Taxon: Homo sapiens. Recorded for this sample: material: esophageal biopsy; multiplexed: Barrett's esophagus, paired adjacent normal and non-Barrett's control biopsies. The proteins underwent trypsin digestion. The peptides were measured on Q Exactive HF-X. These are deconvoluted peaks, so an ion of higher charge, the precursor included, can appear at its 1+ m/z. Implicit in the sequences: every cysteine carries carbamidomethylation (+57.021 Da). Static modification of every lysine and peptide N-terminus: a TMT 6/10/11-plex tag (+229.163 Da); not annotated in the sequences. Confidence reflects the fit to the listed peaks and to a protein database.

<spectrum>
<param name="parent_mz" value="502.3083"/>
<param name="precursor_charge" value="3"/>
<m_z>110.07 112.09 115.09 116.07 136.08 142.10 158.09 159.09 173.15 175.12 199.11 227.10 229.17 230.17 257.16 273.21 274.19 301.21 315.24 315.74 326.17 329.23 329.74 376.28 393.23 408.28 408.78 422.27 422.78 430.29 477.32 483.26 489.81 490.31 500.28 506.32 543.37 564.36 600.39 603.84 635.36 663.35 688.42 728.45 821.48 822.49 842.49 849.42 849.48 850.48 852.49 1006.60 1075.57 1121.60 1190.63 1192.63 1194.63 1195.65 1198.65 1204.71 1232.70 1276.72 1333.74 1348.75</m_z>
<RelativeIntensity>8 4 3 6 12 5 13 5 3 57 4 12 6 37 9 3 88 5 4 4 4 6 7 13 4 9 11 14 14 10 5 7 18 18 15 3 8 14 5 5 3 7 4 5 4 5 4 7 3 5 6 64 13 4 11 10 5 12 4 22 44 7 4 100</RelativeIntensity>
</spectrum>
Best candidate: SLLGQNVSTK - 90%
Error: +0.3 ppm; Explained intensity: 12%; Cleavages seen: 8 of 9; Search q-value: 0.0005; Protein: Trafficking protein particle complex subunit 9 (TRAPPC9, Q96Q05); Location: 559-568; Neutral mass: 1503.903 Da
Assignments: 230.17 intact tag | 376.28 y1 | 430.29 b2 | 477.32 y2 | 543.37 b3 | 564.36 y3 | 600.39 b4 | 728.45 b5 | 842.49 b6